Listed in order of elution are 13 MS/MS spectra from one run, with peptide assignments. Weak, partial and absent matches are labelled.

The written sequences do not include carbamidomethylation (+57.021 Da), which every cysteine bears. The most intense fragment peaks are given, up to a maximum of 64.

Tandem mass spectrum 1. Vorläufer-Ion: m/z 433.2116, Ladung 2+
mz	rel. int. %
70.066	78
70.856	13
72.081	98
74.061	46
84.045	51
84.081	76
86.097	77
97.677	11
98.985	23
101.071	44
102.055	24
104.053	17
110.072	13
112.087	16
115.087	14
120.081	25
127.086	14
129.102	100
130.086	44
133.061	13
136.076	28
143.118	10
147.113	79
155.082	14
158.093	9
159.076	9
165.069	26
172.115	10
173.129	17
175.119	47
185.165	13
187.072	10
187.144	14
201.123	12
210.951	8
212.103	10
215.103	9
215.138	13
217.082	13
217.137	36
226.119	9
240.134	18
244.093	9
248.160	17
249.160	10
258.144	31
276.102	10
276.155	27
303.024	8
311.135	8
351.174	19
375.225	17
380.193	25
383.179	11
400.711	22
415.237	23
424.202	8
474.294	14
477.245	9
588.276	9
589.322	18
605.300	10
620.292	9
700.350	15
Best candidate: M[+15.9949]QDVVEK via the M+1 peak
How sure: secure
Calculated mass: 863.4059 Da | Observed mass: 864.409 Da (M+1 peak) | Stretches of unproven order: M1-Q2
Fragment matches: {"V immonium": 72.081, "E-H2O immonium": 84.045, "K-NH3 immonium": 84.081, "Q immonium": 101.071, "E immonium": 102.055, "M immonium": 104.053, "y(1)-H2O": 129.102, "y(1)-NH3": 130.086, "y(1)": 147.113, "b(2)-CH4SO": 212.103, "y(2)-H2O": 258.144, "b(2)": 276.102, "y(2)": 276.155, "y(3)": 375.225, "precursor-CH4SO++": 400.711, "precursor-NH3++": 424.202, "y(4)": 474.294, "y(5)": 589.322, "y(6)-NH3": 700.350}

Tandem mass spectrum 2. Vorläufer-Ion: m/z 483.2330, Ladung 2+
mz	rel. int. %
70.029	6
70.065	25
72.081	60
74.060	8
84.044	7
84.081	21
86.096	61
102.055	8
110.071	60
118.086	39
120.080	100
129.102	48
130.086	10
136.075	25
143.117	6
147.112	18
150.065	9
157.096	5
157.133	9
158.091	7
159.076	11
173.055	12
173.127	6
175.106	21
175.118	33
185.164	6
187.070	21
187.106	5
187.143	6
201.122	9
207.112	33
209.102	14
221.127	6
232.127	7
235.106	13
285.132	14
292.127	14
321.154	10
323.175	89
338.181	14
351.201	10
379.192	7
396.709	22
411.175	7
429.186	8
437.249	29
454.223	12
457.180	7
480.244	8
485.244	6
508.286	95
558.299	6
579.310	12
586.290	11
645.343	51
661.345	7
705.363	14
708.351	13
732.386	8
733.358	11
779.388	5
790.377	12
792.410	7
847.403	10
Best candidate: AN[+0.9840]AEVEGFK
How sure: probable
Calculated mass: 964.4502 Da | Precursor error: +1.3 ppm | Observed mass: 964.451 Da | Stretches of unproven order: A1-N2, G7-F8
Fragment matches: {"V immonium": 72.081, "E-H2O immonium": 84.044, "K-NH3 immonium": 84.081, "E immonium": 102.055, "F immonium": 120.080, "y(1)-H2O": 129.102, "y(1)-NH3": 130.086, "y(1)": 147.112, "a(2)": 159.076, "b(2)": 187.070, "y(3)": 351.201, "y(4)": 480.244, "y(5)": 579.310, "y(6)": 708.351, "y(7)": 779.388}

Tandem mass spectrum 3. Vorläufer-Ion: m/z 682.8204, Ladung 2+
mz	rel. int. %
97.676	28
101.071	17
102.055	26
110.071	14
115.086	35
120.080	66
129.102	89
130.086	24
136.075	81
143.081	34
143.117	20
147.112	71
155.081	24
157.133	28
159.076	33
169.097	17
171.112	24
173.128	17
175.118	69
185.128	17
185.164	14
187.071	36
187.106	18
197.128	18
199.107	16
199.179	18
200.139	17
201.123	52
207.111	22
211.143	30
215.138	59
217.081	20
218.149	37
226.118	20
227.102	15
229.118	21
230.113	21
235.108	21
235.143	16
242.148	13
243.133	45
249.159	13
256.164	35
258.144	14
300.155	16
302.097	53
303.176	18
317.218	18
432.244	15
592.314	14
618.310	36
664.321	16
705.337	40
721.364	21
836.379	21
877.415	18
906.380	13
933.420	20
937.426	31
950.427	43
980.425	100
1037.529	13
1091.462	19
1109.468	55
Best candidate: AALEGW[+31.9898]SGEDVAK
How sure: probable
Calculated mass: 1363.6256 Da | Precursor error: +0.5 ppm | Observed mass: 1363.626 Da | Stretches of unproven order: G5-W6, G8-E9
Fragment matches: {"E immonium": 102.055, "a(2)": 115.086, "y(1)-H2O": 129.102, "y(1)-NH3": 130.086, "b(2)": 143.081, "y(1)": 147.112, "y(2)-H2O": 200.139, "y(2)-NH3": 201.123, "y(2)": 218.149, "b(3)": 256.164, "int LEG": 300.155, "int GED": 302.097, "y(3)": 317.218, "y(4)": 432.244, "y(6)": 618.310, "y(7)": 705.337, "y(8)-NH3": 906.380, "y(9)": 980.425, "y(10)-H2O": 1091.462, "y(10)": 1109.468}

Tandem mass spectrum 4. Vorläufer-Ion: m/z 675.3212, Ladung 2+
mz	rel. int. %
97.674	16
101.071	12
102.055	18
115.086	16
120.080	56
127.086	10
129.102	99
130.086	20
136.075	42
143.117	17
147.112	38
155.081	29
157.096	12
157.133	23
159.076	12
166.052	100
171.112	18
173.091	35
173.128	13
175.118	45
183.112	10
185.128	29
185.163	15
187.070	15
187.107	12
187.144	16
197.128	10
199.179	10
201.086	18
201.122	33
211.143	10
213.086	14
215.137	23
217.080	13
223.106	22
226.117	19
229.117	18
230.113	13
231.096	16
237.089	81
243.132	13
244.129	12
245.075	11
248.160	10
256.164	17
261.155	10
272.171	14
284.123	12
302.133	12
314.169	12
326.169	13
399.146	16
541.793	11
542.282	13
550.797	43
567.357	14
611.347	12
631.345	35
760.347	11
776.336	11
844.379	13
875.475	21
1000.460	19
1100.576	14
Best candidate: GVVLGM[+15.9949]DDDGIGGK via the M+1 peak
How sure: uncertain
Observed mass: 1348.628 Da (M+1 peak)
Fragment matches: {"a(2)": 129.102, "y(1)-NH3": 130.086, "y(1)": 147.112, "b(2)": 157.096, "y(2)-NH3": 187.107, "y(3)-NH3": 244.129, "b(3)": 256.164, "y(3)": 261.155, "y(8)": 776.336}

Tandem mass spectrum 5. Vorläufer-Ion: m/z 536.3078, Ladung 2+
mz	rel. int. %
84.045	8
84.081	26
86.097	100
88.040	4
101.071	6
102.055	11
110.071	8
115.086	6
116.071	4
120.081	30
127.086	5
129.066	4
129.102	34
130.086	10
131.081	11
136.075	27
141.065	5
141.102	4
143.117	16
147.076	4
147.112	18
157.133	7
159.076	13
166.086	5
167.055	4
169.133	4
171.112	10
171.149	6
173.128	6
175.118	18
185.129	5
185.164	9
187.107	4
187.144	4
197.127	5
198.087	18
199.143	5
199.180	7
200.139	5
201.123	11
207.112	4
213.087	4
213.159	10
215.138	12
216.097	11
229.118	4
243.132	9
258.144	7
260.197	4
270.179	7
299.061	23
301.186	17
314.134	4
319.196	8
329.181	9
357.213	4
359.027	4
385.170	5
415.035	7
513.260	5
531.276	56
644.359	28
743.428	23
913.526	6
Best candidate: ASGLVIPDTAK
How sure: secure
Calculated mass: 1070.5972 Da | Precursor error: +3.6 ppm | Observed mass: 1070.601 Da | Termini: one end was not made by the enzyme | Stretches of unproven order: A1-S2, P7-D8, T9-A10
Fragment matches: {"K-NH3 immonium": 84.081, "L/I immonium": 86.097, "D immonium": 88.040, "y(1)-H2O": 129.102, "y(1)-NH3": 130.086, "a(2)": 131.081, "b(2)-H2O": 141.065, "int GL-CO": 143.117, "y(1)": 147.112, "b(2)": 159.076, "int GL": 171.112, "int LV-CO": 185.164, "b(3)-H2O": 198.087, "y(2)-H2O": 200.139, "y(2)-NH3": 201.123, "int PD": 213.087, "int LV": 213.159, "b(3)": 216.097, "int SGL": 258.144, "int GLV": 270.179, "y(3)-H2O": 301.186, "int PDT": 314.134, "y(3)": 319.196, "b(4)": 329.181, "int SGLV": 357.213, "int PDTA": 385.170, "y(5)-H2O": 513.260, "y(5)": 531.276, "y(6)": 644.359, "y(7)": 743.428, "y(9)": 913.526}

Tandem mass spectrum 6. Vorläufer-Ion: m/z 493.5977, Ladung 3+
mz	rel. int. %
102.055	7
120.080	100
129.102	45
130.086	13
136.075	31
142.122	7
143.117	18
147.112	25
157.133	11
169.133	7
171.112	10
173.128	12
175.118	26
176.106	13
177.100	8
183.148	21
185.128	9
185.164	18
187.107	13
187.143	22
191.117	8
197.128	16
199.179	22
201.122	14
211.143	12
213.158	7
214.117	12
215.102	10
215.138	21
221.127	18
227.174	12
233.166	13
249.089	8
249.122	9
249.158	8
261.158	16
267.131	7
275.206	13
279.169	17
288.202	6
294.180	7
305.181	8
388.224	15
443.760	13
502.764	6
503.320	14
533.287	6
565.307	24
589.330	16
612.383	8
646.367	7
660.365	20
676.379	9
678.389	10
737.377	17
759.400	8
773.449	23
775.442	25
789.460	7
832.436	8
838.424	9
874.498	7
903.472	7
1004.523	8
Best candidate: M[+15.9949]TLLTADDVLN[+0.9840]KK
How sure: probable
Calculated mass: 1477.7698 Da | Precursor error: +1.0 ppm | Observed mass: 1477.771 Da | Stretches of unproven order: M1-T2, D7-V9, L10-N11
Fragment matches: {"y(1)-H2O": 129.102, "y(1)-NH3": 130.086, "y(1)": 147.112, "y(3)-NH3++": 187.107, "b(2)": 249.089, "y(2)": 275.206, "y(9)++": 502.764, "y(4)": 503.320, "y(7)": 832.436, "y(8)": 903.472, "y(9)": 1004.523}

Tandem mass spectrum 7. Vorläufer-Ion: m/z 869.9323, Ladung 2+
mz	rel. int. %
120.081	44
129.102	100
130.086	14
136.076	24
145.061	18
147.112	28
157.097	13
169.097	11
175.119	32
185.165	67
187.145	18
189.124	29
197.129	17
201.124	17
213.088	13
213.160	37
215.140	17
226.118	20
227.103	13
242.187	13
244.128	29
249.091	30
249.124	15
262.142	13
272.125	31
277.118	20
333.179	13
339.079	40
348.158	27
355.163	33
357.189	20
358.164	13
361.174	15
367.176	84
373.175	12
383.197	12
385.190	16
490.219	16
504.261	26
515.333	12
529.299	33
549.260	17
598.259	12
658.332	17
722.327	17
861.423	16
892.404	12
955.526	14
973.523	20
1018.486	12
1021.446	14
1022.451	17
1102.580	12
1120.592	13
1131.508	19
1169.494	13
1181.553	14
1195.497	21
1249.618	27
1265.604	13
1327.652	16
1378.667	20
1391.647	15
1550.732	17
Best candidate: IKEGLTETTFEEDGVA
How sure: favoured
Observed mass: 1737.850 Da
Fragment matches: {"F immonium": 120.081, "y(2)": 189.124, "b(2)": 242.187, "y(4)": 361.174, "y(5)": 490.219, "precursor-NH3++": 861.423, "b(9)-H2O": 955.526, "b(9)": 973.523, "b(10)-H2O": 1102.580, "b(10)": 1120.592, "b(11)": 1249.618, "b(12)": 1378.667, "b(14)": 1550.732}

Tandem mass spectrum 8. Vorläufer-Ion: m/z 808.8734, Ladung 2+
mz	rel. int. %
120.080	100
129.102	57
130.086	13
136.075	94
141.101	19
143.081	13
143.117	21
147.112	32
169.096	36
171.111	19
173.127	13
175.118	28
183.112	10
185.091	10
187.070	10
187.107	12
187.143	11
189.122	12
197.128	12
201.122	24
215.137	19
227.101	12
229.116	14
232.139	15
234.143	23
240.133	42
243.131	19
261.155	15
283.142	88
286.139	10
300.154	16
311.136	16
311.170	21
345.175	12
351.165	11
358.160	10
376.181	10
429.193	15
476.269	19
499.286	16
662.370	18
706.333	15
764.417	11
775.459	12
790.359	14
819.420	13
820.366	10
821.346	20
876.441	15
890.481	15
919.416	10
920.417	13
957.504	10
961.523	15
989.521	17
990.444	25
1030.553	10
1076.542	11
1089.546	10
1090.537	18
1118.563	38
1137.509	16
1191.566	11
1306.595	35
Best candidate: FYDDDADLSVIQ[+0.9840]SK
How sure: secure
Calculated mass: 1615.7253 Da | Precursor error: +4.3 ppm | Observed mass: 1615.732 Da | Stretches of unproven order: F1-Y2, S9-V10, I11-Q12
Fragment matches: {"F immonium": 120.080, "y(1)-H2O": 129.102, "y(1)-NH3": 130.086, "Y immonium": 136.075, "y(1)": 147.112, "y(2)": 234.143, "a(2)": 283.142, "int ADL": 300.154, "b(2)": 311.136, "y(3)-H2O": 345.175, "y(4)": 476.269, "y(6)": 662.370, "y(7)": 775.459, "y(8)": 890.481, "y(9)": 961.523, "y(10)": 1076.542, "y(11)": 1191.566, "y(12)": 1306.595}

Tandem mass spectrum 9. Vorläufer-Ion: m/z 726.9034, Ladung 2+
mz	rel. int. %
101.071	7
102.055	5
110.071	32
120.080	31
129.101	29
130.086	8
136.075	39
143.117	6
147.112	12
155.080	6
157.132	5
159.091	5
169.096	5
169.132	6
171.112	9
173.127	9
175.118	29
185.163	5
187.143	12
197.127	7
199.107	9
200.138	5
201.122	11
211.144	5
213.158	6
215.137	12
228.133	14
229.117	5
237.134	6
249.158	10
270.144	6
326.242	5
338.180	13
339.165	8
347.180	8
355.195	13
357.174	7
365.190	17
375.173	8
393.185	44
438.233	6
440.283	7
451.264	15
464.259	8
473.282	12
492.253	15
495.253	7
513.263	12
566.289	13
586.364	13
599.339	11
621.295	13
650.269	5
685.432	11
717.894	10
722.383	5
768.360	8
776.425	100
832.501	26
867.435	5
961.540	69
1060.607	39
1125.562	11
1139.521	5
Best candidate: [+26.0157]-AGTHVEFVLGQIR
How sure: favoured
Observed mass: 1451.792 Da
Fragment matches: {"Q immonium": 101.071, "E immonium": 102.055, "H immonium": 110.071, "F immonium": 120.080, "int LG-CO": 143.117, "b(2)": 155.080, "int LG": 171.112, "y(1)": 175.118, "int VL-CO": 185.163, "int VE-CO": 201.122, "int VL": 213.158, "a(3)": 228.133, "int VE": 229.117, "int HV": 237.134, "int THV": 338.180, "a(4)": 365.190, "b(4)-H2O": 375.173, "b(4)": 393.185, "a(5)": 464.259, "y(4)": 473.282, "b(5)": 492.253, "y(5)": 586.364, "y(10)++": 599.339, "b(6)": 621.295, "y(6)": 685.432, "precursor-H2O++": 717.894, "b(7)": 768.360, "y(7)": 832.501, "b(8)": 867.435, "y(8)": 961.540, "y(9)": 1060.607}

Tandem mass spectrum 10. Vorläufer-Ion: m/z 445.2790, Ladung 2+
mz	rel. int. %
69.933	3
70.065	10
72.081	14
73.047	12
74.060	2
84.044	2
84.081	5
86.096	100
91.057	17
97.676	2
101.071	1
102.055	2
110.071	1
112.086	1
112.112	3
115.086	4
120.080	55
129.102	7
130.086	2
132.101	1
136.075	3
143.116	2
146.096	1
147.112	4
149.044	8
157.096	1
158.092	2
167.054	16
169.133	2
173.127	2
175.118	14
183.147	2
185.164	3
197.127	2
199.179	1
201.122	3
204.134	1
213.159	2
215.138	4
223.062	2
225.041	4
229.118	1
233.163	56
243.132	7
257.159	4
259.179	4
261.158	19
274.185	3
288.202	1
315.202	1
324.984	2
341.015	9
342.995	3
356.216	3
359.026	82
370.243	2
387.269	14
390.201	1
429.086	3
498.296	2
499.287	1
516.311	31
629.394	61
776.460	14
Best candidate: LIEFIVR
How sure: uncertain
Other candidates: [+26.0157]-SLYLVIR [outside chance]
Observed mass: 888.543 Da
Fragment matches (top candidate): {"V immonium": 72.081, "E-H2O immonium": 84.044, "L/I immonium": 86.096, "E immonium": 102.055, "R-NH3 immonium": 112.086, "F immonium": 120.080, "y(1)-NH3": 158.092, "y(1)": 175.118, "a(2)": 199.179, "y(2)-NH3": 257.159, "y(2)": 274.185, "b(3)": 356.216, "y(3)-NH3": 370.243, "y(3)": 387.269, "int IEF": 390.201, "y(6)": 776.460}

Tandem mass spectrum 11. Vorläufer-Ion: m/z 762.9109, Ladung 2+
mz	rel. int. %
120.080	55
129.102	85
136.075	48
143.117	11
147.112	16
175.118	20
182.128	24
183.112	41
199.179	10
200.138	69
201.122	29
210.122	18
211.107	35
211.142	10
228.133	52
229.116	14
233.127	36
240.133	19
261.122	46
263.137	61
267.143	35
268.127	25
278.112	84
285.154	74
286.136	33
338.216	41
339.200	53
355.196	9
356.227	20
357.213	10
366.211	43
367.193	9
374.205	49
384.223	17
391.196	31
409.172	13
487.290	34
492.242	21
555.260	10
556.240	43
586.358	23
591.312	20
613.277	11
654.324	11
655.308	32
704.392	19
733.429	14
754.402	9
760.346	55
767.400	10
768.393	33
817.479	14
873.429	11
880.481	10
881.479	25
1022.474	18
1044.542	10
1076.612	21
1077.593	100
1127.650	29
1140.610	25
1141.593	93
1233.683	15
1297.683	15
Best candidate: QVGVPYIIVFM[+15.9949]N[+0.9840]K
How sure: secure
Calculated mass: 1523.8058 Da | Precursor error: +1.0 ppm | Observed mass: 1523.807 Da | Stretches of unproven order: Q1-V2, M11-N12
Fragment matches: {"F immonium": 120.080, "y(1)-H2O": 129.102, "Y immonium": 136.075, "y(1)": 147.112, "a(2)": 200.138, "b(2)-H2O": 210.122, "b(2)-NH3": 211.107, "b(2)": 228.133, "b(3)-H2O": 267.143, "b(3)-NH3": 268.127, "b(3)": 285.154, "a(4)": 356.227, "b(4)-H2O": 366.211, "b(4)-NH3": 367.193, "int PYI": 374.205, "b(4)": 384.223, "y(3)": 409.172, "int PYII": 487.290, "y(4)-CH4SO": 492.242, "y(4)": 556.240, "int PYIIV": 586.358, "y(5)-CH4SO": 591.312, "y(5)": 655.308, "y(6)-CH4SO": 704.392, "int PYIIVF": 733.429, "y(6)": 768.393, "y(7)-CH4SO": 817.479, "y(7)": 881.479, "y(8)": 1044.542, "y(9)-CH4SO": 1077.593, "y(9)": 1141.593, "y(11)-CH4SO": 1233.683, "y(11)": 1297.683}

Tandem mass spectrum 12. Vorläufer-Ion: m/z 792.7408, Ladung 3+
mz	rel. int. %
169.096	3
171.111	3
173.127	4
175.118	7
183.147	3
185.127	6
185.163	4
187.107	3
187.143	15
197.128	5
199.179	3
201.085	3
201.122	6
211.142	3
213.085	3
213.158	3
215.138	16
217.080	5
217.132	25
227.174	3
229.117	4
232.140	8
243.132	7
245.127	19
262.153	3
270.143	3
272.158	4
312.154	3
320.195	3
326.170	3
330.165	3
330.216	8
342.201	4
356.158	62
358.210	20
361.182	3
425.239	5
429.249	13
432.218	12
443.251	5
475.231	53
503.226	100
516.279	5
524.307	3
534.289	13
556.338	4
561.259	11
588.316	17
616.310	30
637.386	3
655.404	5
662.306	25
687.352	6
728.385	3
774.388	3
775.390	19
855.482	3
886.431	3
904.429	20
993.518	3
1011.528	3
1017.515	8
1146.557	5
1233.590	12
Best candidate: TLIDLVAESSISELEITEAEGR via the M+1 peak
How sure: probable
Calculated mass: 2374.2115 Da | Observed mass: 2375.201 Da (M+1 peak) | Stretches of unproven order: T1-L2, I3-D4, L5-V6, A7-E8, S9-I11
Fragment matches: {"y(1)": 175.118, "a(2)": 187.143, "b(2)-H2O": 197.128, "b(2)": 215.138, "y(2)": 232.140, "int ISE-H2O": 312.154, "int ISE": 330.165, "int LID": 342.201, "y(3)": 361.182, "b(4)-H2O": 425.239, "y(4)": 432.218, "b(4)": 443.251, "y(5)": 561.259, "b(6)-H2O": 637.386, "b(6)": 655.404, "y(6)": 662.306, "y(7)": 775.390, "b(8)": 855.482, "y(8)-H2O": 886.431, "y(8)": 904.429, "b(10)-H2O": 1011.528, "y(9)": 1017.515, "y(10)": 1146.557, "y(11)": 1233.590}

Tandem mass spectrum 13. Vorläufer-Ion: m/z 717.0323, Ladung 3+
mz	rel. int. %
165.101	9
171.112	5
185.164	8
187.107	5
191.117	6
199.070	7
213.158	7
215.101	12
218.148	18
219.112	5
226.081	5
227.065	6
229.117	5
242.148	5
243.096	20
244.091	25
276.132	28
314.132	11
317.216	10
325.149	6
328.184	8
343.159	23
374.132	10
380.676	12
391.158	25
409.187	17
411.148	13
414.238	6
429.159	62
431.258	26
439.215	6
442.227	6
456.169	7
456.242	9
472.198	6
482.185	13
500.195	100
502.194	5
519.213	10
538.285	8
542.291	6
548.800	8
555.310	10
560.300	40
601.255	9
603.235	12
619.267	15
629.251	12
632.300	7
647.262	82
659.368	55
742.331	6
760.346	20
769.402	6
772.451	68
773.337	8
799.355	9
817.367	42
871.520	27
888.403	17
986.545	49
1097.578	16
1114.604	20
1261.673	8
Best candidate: [+26.0157]-TDADAFLGAFQDVLVENVAK
How sure: probable
Calculated mass: 2148.0739 Da | Precursor error: +0.5 ppm | Observed mass: 2148.075 Da | Stretches of unproven order: T1-D2, A19-K20
Fragment matches: {"int LG": 171.112, "int VL-CO": 185.164, "int AF-CO": 191.117, "int VL": 213.158, "a(2)": 215.101, "y(2)": 218.148, "int AF": 219.112, "int VE": 229.117, "int LGA": 242.148, "b(2)": 243.096, "int QD": 244.091, "int FQ": 276.132, "b(3)": 314.132, "y(3)": 317.216, "int DVL": 328.184, "int QDV": 343.159, "int FQD": 391.158, "b(4)-H2O": 411.148, "b(4)": 429.159, "y(4)": 431.258, "int VENV": 442.227, "int QDVL": 456.242, "a(5)": 472.198, "b(5)-H2O": 482.185, "b(5)": 500.195, "y(5)-H2O": 542.291, "y(10)-H2O++": 548.800, "y(5)": 560.300, "a(6)": 619.267, "b(6)-H2O": 629.251, "b(6)": 647.262, "y(6)": 659.368, "b(7)-H2O": 742.331, "b(7)": 760.346, "y(7)": 772.451, "b(8)-H2O": 799.355, "b(8)": 817.367, "y(8)": 871.520, "b(9)": 888.403, "y(9)": 986.545, "y(10)-NH3": 1097.578, "y(10)": 1114.604, "y(11)": 1261.673}

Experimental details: For digestion, trypsin was used. The instrument in this experiment was Q Exactive Plus; ions were fragmented by HCD.